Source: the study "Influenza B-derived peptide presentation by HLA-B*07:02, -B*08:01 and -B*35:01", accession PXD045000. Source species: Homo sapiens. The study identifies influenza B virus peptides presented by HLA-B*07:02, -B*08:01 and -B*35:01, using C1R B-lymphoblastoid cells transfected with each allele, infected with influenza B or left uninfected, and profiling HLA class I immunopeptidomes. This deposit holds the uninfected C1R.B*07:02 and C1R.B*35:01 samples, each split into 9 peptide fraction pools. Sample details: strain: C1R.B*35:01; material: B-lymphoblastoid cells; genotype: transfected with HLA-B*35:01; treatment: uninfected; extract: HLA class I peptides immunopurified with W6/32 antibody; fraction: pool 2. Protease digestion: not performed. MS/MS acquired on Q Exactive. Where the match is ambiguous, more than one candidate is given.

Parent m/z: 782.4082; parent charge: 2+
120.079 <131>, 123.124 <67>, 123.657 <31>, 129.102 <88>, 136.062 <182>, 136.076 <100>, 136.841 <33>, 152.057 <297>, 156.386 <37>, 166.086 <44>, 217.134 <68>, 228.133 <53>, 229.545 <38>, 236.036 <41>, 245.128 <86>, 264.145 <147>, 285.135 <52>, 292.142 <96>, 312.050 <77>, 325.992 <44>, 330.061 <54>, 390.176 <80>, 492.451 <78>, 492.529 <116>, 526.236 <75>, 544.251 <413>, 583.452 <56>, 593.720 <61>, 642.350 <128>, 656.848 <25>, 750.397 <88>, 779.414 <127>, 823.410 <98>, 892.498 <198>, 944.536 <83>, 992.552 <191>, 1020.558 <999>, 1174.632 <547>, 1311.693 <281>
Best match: (pyro)-QNNRIGLLQPGHFS (90%)
Mods: cyclisation to pyroglutamate on the N-terminus | Monoisotopic mass: 1562.7954 Da | Error: +4.1 ppm | Share of listed intensity explained: 55% | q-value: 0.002 | Source protein: Reticulon-4 receptor-like 1 (RTN4RL1, Q86UN2) | Protein positions: 62-75 | Protein's organism: Homo sapiens | Observed mass: 1562.802 Da
Annotation: 120.079 = immonium F, 285.135 = int HF, 292.142 = int PGH, 390.176 = y3, 526.236 = y5-H2O, 544.251 = y5, 779.414 = b7, 892.498 = b8, 1020.558 = b9, 1174.632 = b11, 1311.693 = b12